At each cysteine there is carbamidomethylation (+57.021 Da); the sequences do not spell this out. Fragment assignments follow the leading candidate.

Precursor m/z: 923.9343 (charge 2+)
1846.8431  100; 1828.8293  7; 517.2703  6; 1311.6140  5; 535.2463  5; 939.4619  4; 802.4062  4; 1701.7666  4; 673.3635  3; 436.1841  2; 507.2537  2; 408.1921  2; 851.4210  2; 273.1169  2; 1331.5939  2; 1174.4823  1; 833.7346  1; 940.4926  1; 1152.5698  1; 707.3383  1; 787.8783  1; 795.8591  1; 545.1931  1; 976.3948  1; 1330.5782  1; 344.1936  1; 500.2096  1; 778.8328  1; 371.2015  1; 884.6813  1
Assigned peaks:
* 273.12 = b3+
* 371.20 = y3-H2O+
* 436.18 = b4+
* 507.25 = a5+
* 517.27 = y4+
* 535.25 = b5+
* 673.36 = y6+
* 787.88 = y13++
* 802.41 = y7+
* 939.46 = y8+
* 1152.57 = y10+
* 1174.48 = b10+
* 1330.58 = b12+
* 1846.84 = precursor+
Possible sequences:
1. SGQYVCNVHEGVQNQK (0.99)
Modified residues: only the fixed ones
Formula: C76H119N25O27S
Calculated monoisotopic mass: 1845.8428 Da
Bonds covered: 8 of 15
Source protein: Platelet-derived growth factor receptor beta-like (LOC109085885, A0A9R0B928)
Location: 15-30
Precursor neutral mass: 1845.854 Da
Order not fixed by the main ion series: S1-Q3, N7-V8, G11-V12, Q13-K16

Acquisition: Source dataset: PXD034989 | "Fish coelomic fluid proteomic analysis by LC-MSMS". Cleaved with trypsin. Analysis was carried out on timsTOF Pro.